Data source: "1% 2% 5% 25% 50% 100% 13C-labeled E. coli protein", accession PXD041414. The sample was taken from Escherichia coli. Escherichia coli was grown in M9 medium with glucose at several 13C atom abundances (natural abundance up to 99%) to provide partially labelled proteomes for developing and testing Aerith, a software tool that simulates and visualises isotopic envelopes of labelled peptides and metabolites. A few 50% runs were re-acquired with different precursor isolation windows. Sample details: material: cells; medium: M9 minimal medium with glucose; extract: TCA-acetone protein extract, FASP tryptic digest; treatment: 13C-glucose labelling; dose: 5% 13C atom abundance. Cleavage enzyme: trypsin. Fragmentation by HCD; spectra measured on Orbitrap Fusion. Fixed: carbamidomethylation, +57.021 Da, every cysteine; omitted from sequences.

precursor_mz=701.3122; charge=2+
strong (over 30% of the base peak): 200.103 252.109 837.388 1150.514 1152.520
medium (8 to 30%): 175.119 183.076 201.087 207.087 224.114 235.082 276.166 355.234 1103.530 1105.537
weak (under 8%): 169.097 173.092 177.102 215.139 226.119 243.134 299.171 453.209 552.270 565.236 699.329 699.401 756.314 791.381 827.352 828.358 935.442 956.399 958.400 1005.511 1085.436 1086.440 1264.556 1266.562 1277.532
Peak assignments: 175.119 is y1, 453.209 is y3, 837.388 is y6, 1150.514 is y9, 1264.556 is y10, 252.109 is b2, 565.236 is b5, 235.082 is b2-NH3, 224.114 is a2
First choice: HNPTDPTWYDR
Probability correct: 0.99
Bond coverage: 5 of 10
Taxon: Escherichia coli
Measured neutral mass: 1400.610 Da
Residues whose order the peaks leave open: P3-D5, P6-W8, Y9-D10